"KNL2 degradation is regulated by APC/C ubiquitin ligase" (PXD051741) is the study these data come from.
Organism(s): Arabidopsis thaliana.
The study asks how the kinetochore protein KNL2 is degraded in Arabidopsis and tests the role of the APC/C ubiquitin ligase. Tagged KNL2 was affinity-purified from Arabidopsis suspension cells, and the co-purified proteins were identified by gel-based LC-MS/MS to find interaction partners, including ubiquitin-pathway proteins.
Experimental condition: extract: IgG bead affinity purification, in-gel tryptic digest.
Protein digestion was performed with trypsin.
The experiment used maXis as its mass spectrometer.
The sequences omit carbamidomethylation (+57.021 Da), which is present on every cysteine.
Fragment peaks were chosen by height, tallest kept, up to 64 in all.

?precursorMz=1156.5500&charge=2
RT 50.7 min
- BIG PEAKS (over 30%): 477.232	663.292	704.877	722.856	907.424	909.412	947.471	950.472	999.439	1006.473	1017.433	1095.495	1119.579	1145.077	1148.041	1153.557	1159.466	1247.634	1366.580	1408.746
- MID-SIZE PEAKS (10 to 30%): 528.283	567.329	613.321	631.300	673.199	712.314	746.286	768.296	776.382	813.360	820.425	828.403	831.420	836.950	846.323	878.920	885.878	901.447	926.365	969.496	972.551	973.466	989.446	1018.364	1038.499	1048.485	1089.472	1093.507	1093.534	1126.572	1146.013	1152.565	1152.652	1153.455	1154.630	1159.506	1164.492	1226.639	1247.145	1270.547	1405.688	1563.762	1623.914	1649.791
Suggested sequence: unidentified